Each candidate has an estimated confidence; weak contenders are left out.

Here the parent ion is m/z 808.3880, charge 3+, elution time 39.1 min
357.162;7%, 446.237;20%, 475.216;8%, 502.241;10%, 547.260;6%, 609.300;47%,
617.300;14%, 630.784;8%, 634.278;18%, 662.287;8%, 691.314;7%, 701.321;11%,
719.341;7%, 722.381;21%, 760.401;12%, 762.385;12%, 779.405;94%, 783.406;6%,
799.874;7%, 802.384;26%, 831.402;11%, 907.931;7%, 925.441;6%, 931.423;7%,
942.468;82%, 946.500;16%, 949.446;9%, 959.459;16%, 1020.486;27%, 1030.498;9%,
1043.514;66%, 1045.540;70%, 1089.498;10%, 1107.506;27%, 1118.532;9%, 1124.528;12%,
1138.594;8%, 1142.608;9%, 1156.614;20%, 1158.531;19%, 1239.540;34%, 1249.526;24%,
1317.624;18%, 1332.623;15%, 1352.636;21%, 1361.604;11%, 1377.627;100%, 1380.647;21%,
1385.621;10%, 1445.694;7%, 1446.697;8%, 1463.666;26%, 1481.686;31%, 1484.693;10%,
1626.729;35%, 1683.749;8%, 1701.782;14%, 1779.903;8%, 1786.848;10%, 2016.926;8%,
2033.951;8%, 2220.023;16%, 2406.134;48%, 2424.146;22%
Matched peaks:
- 446.237: y4
- 502.241: b9-NH3^2
- 609.300: y5
- 634.278: b11^2
- 701.321: b6
- 722.381: y6
- 762.385: y7-NH3
- 779.405: y7
- 802.384: b7
- 907.931: b16^2
- 925.441: y8-NH3
- 931.423: b8-H2O
- 942.468: y8
- 949.446: b8
- 1020.486: b9
- 1043.514: y9
- 1089.498: b10-H2O
- 1107.506: b10
- 1138.594: y10-H2O
- 1156.614: y10
- 1249.526: b11-H2O
- 1352.636: a12
- 1380.647: b12
- 1463.666: b13-H2O
- 1481.686: b13
- 1626.729: b14-H2O
- 1683.749: b15-H2O
- 1701.782: b15
- 2016.926: y18-H2O
- 2220.023: b19
Possible identities:
1) MEKPNTTFASC[Carbamidomethyl]LTYGLYNQGK, 0.99
Modifications: carbamidomethylation on C11
Chemical formula: C106H163N27O34S2
Share of listed intensity explained: 56%
Bonds covered: 13 of 20
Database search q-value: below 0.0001
Protein: LVIVD repeat protein (Fjoh_2960, A5FFN4)
Measured neutral mass: 2422.142 Da
Probably mixed in: KMNAMISLGVPYSAQDVENAQR (3+, m/z 808.07): y5 617.300, y7 831.402, y8 959.459, y9 1030.498, b11 1142.608

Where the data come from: The sample was prepared from Flavobacterium johnsoniae. Membranes pelleted by ultracentrifugation, inner membrane solubilized with N-lauroylsarcosine; FASP trypsin digestion; nanoElute2 60 min gradient, C18 25 cm column; timsTOF Pro PASEF; PEAKS label-free quantification. The proteins were cleaved with trypsin. Run on timsTOF Pro.